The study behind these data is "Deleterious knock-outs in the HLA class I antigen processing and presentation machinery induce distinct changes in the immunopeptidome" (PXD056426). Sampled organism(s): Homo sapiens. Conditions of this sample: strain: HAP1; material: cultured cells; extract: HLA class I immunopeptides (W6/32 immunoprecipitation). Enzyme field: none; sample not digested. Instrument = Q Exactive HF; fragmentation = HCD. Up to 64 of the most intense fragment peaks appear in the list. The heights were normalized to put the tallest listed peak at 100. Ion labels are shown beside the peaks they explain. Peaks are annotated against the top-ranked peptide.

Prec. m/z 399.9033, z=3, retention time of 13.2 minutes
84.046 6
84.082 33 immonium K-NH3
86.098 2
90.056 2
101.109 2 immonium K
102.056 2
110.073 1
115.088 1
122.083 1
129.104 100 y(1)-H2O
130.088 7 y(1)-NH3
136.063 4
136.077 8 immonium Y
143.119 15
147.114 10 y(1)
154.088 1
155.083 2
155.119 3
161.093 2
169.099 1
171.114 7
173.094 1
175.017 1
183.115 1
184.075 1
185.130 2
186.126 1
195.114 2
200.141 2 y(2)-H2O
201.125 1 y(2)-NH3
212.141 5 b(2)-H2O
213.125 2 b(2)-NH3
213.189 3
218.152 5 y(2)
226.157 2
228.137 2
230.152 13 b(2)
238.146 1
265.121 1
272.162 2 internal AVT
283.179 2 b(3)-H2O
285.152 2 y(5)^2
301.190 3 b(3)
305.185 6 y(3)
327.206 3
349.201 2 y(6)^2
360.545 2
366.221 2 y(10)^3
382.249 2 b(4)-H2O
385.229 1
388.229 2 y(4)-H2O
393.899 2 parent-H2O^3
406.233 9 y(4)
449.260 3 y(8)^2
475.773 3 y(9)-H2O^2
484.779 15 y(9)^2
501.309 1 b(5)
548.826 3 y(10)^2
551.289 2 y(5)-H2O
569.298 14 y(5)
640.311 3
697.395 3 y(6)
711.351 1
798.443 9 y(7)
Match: TKAVTKYTSAK 99%
Chemical formula: C53H92N14O17; Share of listed intensity explained: 77%; Bonds covered: 10 of 10; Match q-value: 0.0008; Precursor neutral mass: 1196.688 Da